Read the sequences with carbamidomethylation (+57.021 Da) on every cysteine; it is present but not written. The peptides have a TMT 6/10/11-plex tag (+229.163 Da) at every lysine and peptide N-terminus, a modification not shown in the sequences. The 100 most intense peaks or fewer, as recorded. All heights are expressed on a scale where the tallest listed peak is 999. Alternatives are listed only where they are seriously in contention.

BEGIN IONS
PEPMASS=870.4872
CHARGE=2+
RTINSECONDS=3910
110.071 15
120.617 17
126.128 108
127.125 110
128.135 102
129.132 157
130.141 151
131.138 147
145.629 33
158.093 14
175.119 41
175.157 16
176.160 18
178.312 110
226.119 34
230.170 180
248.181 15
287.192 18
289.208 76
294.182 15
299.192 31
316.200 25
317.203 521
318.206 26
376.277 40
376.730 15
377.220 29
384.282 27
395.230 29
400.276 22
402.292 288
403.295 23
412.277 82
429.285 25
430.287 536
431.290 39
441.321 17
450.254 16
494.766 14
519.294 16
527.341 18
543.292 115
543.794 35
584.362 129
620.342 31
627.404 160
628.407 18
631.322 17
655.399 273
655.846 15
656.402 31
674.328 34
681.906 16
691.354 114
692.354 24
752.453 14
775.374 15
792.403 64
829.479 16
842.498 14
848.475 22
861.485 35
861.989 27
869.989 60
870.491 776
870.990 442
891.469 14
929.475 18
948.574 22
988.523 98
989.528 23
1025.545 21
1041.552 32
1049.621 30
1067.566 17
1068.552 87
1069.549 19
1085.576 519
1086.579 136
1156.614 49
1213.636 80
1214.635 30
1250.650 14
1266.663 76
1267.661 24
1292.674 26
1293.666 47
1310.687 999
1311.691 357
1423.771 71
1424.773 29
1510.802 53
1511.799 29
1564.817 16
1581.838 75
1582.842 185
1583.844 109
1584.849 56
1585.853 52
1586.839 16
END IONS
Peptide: SIPGAPPVTPAGSFGR
Certainty: 99%
Mods: only the fixed ones; Calculated monoisotopic mass: 1738.9569 Da; Backbone bonds with an ion: 10 of 15; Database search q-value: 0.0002; Neutral mass: 1738.960 Da; Order not shown by the fragments: P10-G15
Annotation:
ion	m/z
tag reporter	126.128
tag reporter	127.125
tag reporter	128.135
tag reporter	129.132
tag reporter	130.141
tag reporter	131.138
y1-NH3	158.093
y1	175.119
internal PGA	226.119
whole tag	230.170
a1	289.208
internal PPV	294.182
b1	317.203
b1 13C	318.206
internal PPVT	395.230
a2	402.292
a2 13C	403.295
b2-H2O	412.277
b2	430.287
b2 13C	431.290
y10^2	494.766
internal PGAPPV	519.294
b3	527.341
y11^2	543.292
y11^2 13C	543.794
b4	584.362
a5	627.404
a5 13C	628.407
b5	655.399
y14^2	655.846
b5 13C	656.402
y7-NH3	674.328
y7	691.354
y7 13C	692.354
b6	752.453
y8-NH3	775.374
y8	792.403
precursor-H2O^2	861.485
precursor-H2O^2 13C	861.989
precursor^2	870.491
precursor^2 13C	870.990
y9	891.469
b8	948.574
y10	988.523
y10 13C	989.528
b9	1049.621
y11-H2O	1067.566
y11-NH3	1068.552
y11-NH3 13C	1069.549
y11	1085.576
y11 13C	1086.579
y12	1156.614
y13	1213.636
y13 13C	1214.635
y14-H2O	1292.674
y14-NH3	1293.666
y14	1310.687
y14 13C	1311.691
y15	1423.771
y15 13C	1424.773

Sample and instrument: The biological material was derived from Arabidopsis thaliana. Recorded for this sample: strain: Col-4; material: seedlings; genotype: wild type; medium: half-strength Murashige and Skoog, 1% sucrose, agar; fraction: 5. Proteolysis: trypsin. Acquisition details: instrument Orbitrap Fusion Lumos, fragmentation HCD.